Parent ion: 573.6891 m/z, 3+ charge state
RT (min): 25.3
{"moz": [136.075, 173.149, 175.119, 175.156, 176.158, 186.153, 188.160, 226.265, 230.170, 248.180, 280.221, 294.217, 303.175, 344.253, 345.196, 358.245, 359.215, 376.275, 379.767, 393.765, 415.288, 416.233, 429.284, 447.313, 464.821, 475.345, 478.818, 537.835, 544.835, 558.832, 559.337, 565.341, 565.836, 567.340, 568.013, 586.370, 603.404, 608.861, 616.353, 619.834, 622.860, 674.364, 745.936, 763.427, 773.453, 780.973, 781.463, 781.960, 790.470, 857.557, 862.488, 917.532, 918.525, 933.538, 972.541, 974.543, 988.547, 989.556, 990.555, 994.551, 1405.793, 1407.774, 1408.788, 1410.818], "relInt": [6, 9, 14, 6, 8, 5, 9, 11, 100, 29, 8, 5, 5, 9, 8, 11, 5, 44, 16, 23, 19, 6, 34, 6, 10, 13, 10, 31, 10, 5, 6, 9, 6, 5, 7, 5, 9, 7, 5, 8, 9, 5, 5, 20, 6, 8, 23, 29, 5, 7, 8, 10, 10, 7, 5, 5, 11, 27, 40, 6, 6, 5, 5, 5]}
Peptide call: [TMT6plex]-K[TMT6plex]QAAVC[Carbamidomethyl]QVK[TMT6plex]
P(correct): 99%
Other contenders: n/a
Mods: a TMT 6/10/11-plex tag on the N-terminus, a TMT 6/10/11-plex tag on K1, carbamidomethylation on C6 and a TMT 6/10/11-plex tag on K9 | Molecular formula: C67[13C]12H138N17[15N]3O19S | Monoisotopic mass: 1718.0481 Da | Error: -1.6 ppm | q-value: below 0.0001 | Measured neutral mass: 1718.045 Da
Ions assigned:
376.275 y1
475.345 y2
603.404 y3
763.427 y4
862.488 y5
933.538 y6
294.217 b1²⁺
358.245 b2²⁺
393.765 b3²⁺
857.557 b4
429.284 b4²⁺
478.818 b5²⁺
558.832 b6²⁺
622.860 b7²⁺
586.370 y3-NH3
568.013 prec-NH3³⁺
230.170 intact tag
559.337 b6²⁺ iso1

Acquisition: Sample origin: Homo sapiens. Sample conditions: strain: SaOS-2; material: osteosarcoma cells; tmt mix: MST4 overexpression and empty vector control, three replicates each. The enzyme used for digestion was trypsin. These are HCD spectra acquired on Orbitrap Fusion.